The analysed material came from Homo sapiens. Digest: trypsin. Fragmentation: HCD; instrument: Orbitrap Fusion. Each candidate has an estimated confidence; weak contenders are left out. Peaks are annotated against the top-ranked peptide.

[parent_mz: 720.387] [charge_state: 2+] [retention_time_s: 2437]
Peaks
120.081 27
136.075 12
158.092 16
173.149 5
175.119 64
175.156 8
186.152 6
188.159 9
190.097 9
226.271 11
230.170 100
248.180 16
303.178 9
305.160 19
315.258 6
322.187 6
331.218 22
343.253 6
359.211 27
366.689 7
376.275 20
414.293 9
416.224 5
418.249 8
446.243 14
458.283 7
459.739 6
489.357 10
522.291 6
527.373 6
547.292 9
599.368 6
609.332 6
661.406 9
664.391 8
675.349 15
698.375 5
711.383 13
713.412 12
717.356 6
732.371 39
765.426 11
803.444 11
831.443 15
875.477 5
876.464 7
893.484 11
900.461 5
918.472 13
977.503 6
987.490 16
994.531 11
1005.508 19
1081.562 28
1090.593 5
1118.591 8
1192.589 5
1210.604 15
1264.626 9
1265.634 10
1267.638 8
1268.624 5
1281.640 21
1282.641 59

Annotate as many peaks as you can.
  175.119 y1
  322.187 y2
  609.332 y5
  765.426 y7
  893.484 y8
  994.531 y9
  1081.562 y10
  359.211 b1
  446.243 b2
  547.292 b3
  675.349 b4
  732.371 b5
  831.443 b6
  918.472 b7
  1005.508 b8
  1118.591 b9
  158.092 y1-NH3
  305.160 y2-NH3
  875.477 y8-H2O
  876.464 y8-NH3
  977.503 y9-NH3
  900.461 b7-H2O
  987.490 b8-H2O
  331.218 a1
  418.249 a2
  803.444 a6
  1090.593 a9
  711.383 parent-H2O²⁺
  120.081 imm(F)
  230.170 cleaved tag

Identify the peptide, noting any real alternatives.
[TMT6plex]-ESTQGVSSLFR (prob. 99%)

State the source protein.
Sorting nexin-29 (SNX29, Q8TEQ0), residues 209 to 219.